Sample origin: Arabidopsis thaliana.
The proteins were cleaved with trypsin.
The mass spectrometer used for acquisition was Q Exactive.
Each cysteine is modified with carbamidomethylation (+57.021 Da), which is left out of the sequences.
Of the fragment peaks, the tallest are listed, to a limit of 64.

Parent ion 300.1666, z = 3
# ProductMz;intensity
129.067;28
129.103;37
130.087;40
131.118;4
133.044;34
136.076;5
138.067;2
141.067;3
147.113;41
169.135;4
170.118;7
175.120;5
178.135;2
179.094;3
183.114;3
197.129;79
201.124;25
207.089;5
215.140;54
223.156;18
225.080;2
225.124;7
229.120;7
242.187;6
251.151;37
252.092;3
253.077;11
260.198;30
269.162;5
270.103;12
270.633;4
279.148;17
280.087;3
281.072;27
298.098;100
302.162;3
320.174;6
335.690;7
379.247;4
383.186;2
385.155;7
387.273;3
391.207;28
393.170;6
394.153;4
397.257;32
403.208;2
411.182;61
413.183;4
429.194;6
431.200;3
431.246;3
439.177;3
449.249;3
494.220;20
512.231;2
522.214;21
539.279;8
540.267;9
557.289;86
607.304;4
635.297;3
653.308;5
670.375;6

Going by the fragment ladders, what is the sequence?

Precursor m/z 300.1666, charge 3+, neutral mass 897.478 Da.

For the y series, read from the C-terminus and start from water plus a proton (19.018):
y1 147.113: +128.095 = K
y2 260.198: +113.085 = L/I
y3 397.257: +137.059 = H
y4 557.289: +160.032 = C(+57.02)
y5 670.375: +113.086 = L/I
The whole peptide (MH+) lies 228.11 above the last y ion, matching maybe D + L/I, or E + V, or M + P; order not shown

What the steps support is <gap 228.11>LCHLK; they leave the rest open. L = Leu or Ile.

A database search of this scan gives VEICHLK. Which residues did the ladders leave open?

The gap of 228.11 is VE, calculated 228.111.
Total: 897.474 Da calculated, 897.478 Da from the precursor.

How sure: 0.99
Fragment annotation: 129.10 = y(1)-H2O, 130.09 = y(1)-NH3, 133.04 = immonium C(cam), 147.11 = y(1), 201.12 = a(2), 229.12 = b(2), 242.19 = y(2)-H2O, 260.20 = y(2), 270.63 = y(4)-NH3++, 279.15 = y(4)++, 335.69 = y(5)++, 379.25 = y(3)-H2O, 391.21 = y(6)-H2O++, 397.26 = y(3), 411.18 = internal-ICH, 539.28 = y(4)-H2O, 540.27 = y(4)-NH3, 557.29 = y(4), 670.38 = y(5)